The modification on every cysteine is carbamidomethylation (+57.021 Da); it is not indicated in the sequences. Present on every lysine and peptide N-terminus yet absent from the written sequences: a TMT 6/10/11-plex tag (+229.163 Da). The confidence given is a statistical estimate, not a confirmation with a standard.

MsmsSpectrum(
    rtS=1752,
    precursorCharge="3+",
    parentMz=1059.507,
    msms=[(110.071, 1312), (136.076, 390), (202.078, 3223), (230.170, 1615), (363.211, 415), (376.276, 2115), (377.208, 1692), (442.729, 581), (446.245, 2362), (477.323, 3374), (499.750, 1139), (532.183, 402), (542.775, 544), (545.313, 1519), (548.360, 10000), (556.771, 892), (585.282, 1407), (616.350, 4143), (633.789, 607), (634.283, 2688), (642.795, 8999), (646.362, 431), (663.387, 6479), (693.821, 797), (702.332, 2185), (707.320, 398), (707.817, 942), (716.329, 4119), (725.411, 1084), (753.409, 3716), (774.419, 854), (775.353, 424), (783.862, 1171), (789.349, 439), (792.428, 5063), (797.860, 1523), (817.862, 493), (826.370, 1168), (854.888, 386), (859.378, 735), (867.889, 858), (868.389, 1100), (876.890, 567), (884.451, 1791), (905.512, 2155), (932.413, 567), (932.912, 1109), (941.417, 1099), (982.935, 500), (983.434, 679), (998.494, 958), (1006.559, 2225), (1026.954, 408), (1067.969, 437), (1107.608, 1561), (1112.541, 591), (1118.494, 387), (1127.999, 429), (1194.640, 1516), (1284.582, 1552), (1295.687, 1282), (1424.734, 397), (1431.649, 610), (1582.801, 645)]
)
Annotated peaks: immonium H = 110.071; immonium Y = 136.076; tag ion = 230.170; y1 = 376.276; b5²⁺ = 377.208; b6²⁺ = 442.729; b2 = 446.245; y2 = 477.323; b7²⁺ = 499.750; b3 = 545.313; y3 = 548.360; b8²⁺ = 556.771; b9²⁺ = 585.282; b4 = 616.350; b10-H2O²⁺ = 633.789; b10-NH3²⁺ = 634.283; b10²⁺ = 642.795; y4-NH3 = 646.362; y4 = 663.387; b11-H2O²⁺ = 707.320; b11-NH3²⁺ = 707.817; b11²⁺ = 716.329; a5 = 725.411; b5 = 753.409; y5-H2O = 774.419; b12-NH3²⁺ = 789.349; y5 = 792.428; b12²⁺ = 797.860; b13-NH3²⁺ = 817.862; b13²⁺ = 826.370; b14-H2O²⁺ = 867.889; b14-NH3²⁺ = 868.389; b14²⁺ = 876.890; b6 = 884.451; y6 = 905.512; b15-H2O²⁺ = 932.413; b15-NH3²⁺ = 932.912; b15²⁺ = 941.417; b16-H2O²⁺ = 982.935; b16-NH3²⁺ = 983.434; b7 = 998.494; y7 = 1006.559; y8 = 1107.608; b8 = 1112.541; b19-NH3²⁺ = 1127.999; y9 = 1194.640; b10 = 1284.582; y10 = 1295.687; y11 = 1424.734; b11 = 1431.649; y13 = 1582.801
Candidates:
1) TDVAHMNNGDFYGTETSTTLEN[Deamidated]ATK (0.99)
Modifications: deamidation on N22
Chemical formula: C129[13C]8H212N32[15N]2O50S
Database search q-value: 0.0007
Residues whose order the peaks leave open: T1-D2

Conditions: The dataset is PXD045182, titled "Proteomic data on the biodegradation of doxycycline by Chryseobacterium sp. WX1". Sampled organism(s): Chryseobacterium sp. P567. Experimental condition: strain: WX1; material: cells; time: 24 h; medium: doxycycline degradation medium. The digesting enzyme was trypsin. The fragmentation method was HCD, and the measurements were made on Orbitrap Exploris 480.